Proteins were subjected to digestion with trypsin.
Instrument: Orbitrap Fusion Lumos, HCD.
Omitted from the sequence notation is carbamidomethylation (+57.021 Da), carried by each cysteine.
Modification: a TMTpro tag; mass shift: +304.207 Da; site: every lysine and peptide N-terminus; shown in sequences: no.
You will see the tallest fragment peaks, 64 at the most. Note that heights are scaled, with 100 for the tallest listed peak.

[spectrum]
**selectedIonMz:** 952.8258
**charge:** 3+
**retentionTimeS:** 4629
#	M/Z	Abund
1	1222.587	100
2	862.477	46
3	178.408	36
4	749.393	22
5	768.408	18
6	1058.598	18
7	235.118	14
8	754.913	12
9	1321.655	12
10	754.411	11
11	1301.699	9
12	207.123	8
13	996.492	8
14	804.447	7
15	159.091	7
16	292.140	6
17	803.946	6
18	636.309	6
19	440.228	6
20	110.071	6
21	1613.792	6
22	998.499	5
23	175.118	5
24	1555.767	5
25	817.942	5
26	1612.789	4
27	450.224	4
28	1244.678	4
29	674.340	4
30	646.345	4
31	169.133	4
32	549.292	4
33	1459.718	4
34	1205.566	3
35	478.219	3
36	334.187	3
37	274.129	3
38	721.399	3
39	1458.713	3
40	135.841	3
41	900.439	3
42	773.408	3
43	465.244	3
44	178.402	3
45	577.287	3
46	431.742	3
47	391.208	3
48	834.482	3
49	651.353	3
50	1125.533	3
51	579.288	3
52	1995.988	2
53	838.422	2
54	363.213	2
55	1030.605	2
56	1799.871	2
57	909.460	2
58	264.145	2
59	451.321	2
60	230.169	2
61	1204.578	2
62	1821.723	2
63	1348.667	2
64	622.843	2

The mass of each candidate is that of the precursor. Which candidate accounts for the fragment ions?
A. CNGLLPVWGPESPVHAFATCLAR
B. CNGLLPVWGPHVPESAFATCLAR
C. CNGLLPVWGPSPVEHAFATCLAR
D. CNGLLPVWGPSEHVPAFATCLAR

B, peptide CNGLLPVWGPHVPESAFATCLAR. The number of matched b and y ions is 14 for A, 20 for B, 14 for C and 14 for D.

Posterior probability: 99%
Identified fragments: Imm-H (110.071); Imm-W (159.091); y1 (175.118); internal PH-CO (207.123); internal PH (235.118); internal GPH (292.140); internal PHV (334.187); internal GPHV (391.208); internal PVWG (440.228); b1 (465.244); internal WGPH (478.219); b2 (579.288); b3 (636.309); internal PVWGPH (674.340); a4 (721.399); b4 (749.393); b11²⁺ (768.408); b12²⁺ (817.942); a5 (834.482); y7 (838.422); b5 (862.477); y8 (909.460); y9 (996.492); a7 (1030.605); b7 (1058.598); y10 (1125.533); y11-H2O (1204.578); y11-NH3 (1205.566); y11 (1222.587); b8 (1244.678); b9 (1301.699); y12 (1321.655); y13 (1458.713); y13 13C (1459.718); y14 (1555.767); y15 (1612.789); y15 13C (1613.792)